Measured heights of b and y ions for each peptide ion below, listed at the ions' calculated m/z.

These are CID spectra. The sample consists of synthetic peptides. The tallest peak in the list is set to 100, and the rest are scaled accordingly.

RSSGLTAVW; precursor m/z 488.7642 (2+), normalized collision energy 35
205.097 51 y1
244.140 1 b2
251.143 1 b5^2
301.666 1 b6^2
304.166 10 y2
331.172 1 b3
337.185 5 b7^2
375.203 2 y3
386.719 30 b8^2
388.194 1 b4
476.250 4 y4
501.278 5 b5
589.334 1 y5
602.326 3 b6
646.356 1 y6
673.363 17 b7
733.388 1 y7
772.431 100 b8
820.420 1 y8

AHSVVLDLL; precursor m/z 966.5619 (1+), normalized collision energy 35
296.135 1 b3
360.213 1 y3
395.204 3 b4
473.297 1 y4
494.272 13 b5
572.365 1 y5
607.356 18 b6
671.434 1 y6
722.383 38 b7
758.466 2 y7
835.467 100 b8
895.525 1 y8

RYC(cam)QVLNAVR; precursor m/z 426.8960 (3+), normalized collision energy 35
160.589 1 b2^2
173.116 30 y3^2
175.119 6 y1
230.137 3 y4^2
240.605 4 b3^2
274.187 15 y2
286.679 13 y5^2
304.634 8 b4^2
320.172 3 b2
336.214 5 y6^2
345.224 18 y3
354.168 82 b5^2
400.243 11 y7^2
410.710 100 b6^2
459.267 82 y4
467.732 25 b7^2
480.202 3 b3
480.258 3 y8^2
503.250 39 b8^2
552.785 5 b9^2
561.790 4 y9^2
572.352 57 y5
608.261 19 b4
671.420 3 y6
707.329 35 b5
799.478 1 y7
820.413 3 b6

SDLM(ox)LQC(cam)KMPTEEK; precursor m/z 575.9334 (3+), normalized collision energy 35
203.066 6 b2
203.103 6 y3^2
253.626 1 y4^2
276.155 7 y2
302.153 6 y5^2
316.150 5 b3
367.673 2 y6^2
405.198 5 y3
431.721 6 y7^2
463.186 10 b4
496.731 10 b8^2
506.246 4 y4
511.736 17 y8^2
562.251 22 b9^2
575.765 1 y9^2
603.298 68 y5
610.777 2 b10^2
632.307 27 y10^2
661.301 2 b11^2
704.328 8 b6
705.825 60 y11^2
725.822 9 b12^2
734.339 10 y6
762.367 100 y12^2
790.344 5 b13^2
819.880 11 y13^2
862.434 1 y7
864.359 4 b7
992.454 4 b8
1022.465 2 y8
1123.495 2 b9
1150.523 1 y9
1263.607 1 y10
1321.595 1 b11

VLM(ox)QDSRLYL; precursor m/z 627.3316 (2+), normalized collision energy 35
213.160 1 b2
295.165 12 y2
326.195 1 y5^2
360.195 4 b3
408.249 2 y3
423.711 6 b7^2
480.253 27 b8^2
488.254 3 b4
521.255 32 y8^2
561.784 100 b9^2
564.350 3 y4
577.797 6 y9^2
603.281 5 b5
651.382 8 y5
690.313 1 b6
766.409 7 y6
846.414 10 b7
894.468 12 y7
959.498 40 b8
1041.503 7 y8
1122.561 3 b9
1154.587 1 y9

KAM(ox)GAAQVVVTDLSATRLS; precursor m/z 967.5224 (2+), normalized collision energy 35
347.175 1 b3
375.235 3 y3
404.196 1 b4
475.233 4 b5
476.283 3 y4
482.259 5 y9^2
486.271 1 b10^2
531.793 1 y10^2
546.270 4 b6
547.320 7 y5
581.327 2 y11^2
594.308 1 b12^2
634.352 8 y6
674.329 9 b7
694.366 3 b14^2
730.409 5 y14^2
747.436 49 y7
773.397 19 b8
780.409 3 b16^2
794.439 7 y16^2
858.459 24 b17^2
862.463 49 y8
867.956 4 y17^2
872.466 15 b9
903.475 11 y18^2
915.001 100 b18^2
963.511 1 y9
971.534 2 b10
1062.579 23 y10
1072.582 5 b11
1161.647 31 y11
1187.609 15 b12
1260.716 17 y12
1300.693 4 b13
1387.725 2 b14
1388.774 11 y13
1458.762 1 b15
1459.812 14 y14
1530.849 2 y15
1559.810 2 b16
1587.870 6 y16
1715.911 1 b17
1734.906 1 y17
1805.943 2 y18
1828.995 1 b18

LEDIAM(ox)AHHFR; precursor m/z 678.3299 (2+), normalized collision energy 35
243.134 11 b2
322.187 47 y2
334.175 1 y5^2
358.161 49 b3
407.693 7 y6^2
443.211 41 y7^2
449.210 1 b8^2
459.246 100 y3
471.245 8 b4
499.753 91 y8^2
542.282 10 b5
557.267 58 y9^2
591.274 2 b10^2
596.305 79 y4
621.788 12 y10^2
667.342 59 y5
689.317 3 b6
760.355 10 b7
814.378 45 y6
885.415 77 y7
897.413 46 b8
998.499 9 y8
1034.472 34 b9
1113.526 18 y9
1181.541 17 b10
1242.568 1 y10

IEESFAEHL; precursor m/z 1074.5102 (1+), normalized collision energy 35
372.177 3 b3
398.203 10 y3
459.209 2 b4
469.241 9 y4
606.277 1 b5
616.309 7 y5
677.314 4 b6
703.341 22 y6
806.357 13 b7
832.384 24 y7
943.416 100 b8
961.426 23 y8

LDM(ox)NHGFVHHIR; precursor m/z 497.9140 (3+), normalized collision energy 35
175.119 9 y1
213.135 15 y3^2
229.118 10 b2
281.664 33 y4^2
288.203 23 y2
314.131 1 b5^2
331.198 8 y5^2
342.642 2 b6^2
376.154 5 b3
404.732 10 y6^2
416.176 25 b7^2
425.262 68 y3
433.243 51 y7^2
465.711 8 b8^2
490.197 10 b4
501.773 16 y8^2
534.240 16 b9^2
558.794 37 y9^2
562.321 42 y4
602.769 9 b10^2
627.255 9 b5
632.312 100 y10^2
659.311 10 b11^2
661.389 12 y5
684.277 3 b6
689.825 72 y11^2
808.458 4 y6
831.345 7 b7
865.479 9 y7
930.414 16 b8
1002.538 1 y8
1067.473 4 b9
1116.581 1 y9
1204.532 1 b10